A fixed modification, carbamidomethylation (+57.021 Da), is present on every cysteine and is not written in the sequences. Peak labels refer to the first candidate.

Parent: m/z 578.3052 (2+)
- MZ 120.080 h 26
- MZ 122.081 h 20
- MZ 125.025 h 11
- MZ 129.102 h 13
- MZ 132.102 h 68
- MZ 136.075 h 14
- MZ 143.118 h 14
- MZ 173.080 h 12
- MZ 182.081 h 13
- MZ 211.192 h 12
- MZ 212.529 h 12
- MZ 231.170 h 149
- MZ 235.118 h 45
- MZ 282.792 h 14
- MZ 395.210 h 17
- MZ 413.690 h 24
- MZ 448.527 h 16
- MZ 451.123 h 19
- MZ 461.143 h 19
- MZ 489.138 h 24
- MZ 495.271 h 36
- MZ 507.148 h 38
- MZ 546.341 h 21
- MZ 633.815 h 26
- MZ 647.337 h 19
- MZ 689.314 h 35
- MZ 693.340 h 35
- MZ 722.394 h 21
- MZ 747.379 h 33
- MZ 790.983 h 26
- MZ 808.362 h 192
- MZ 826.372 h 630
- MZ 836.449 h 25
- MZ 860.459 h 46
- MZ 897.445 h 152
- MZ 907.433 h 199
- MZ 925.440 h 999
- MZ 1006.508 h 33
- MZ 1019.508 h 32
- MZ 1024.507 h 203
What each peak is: 120.080 = immonium F; 132.102 = y(1); 231.170 = y(2); 235.118 = b(2); 413.690 = b(7)++; 495.271 = b(4); 689.314 = int. PLFSED; 693.340 = b(6)-H2O; 808.362 = b(7)-H2O; 826.372 = b(7); 897.445 = a(8); 907.433 = b(8)-H2O; 925.440 = b(8); 1024.507 = b(9)
Interpretation: HPLFSEDVVL
Est. probability: 0.99
Monoisotopic mass: 1154.5972 Da
Precursor error: -1.1 ppm
Cleavages seen: 5 of 9
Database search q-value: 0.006
Protein's organism: Homo sapiens
Neutral mass: 1154.596 Da
Order not fixed by the main ion series: H1-P2, L3-F4, S5-D7

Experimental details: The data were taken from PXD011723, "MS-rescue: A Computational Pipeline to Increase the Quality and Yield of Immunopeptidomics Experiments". The sample material stems from Homo sapiens. Digestion enzyme: none used. Which instrument? Orbitrap Fusion Lumos.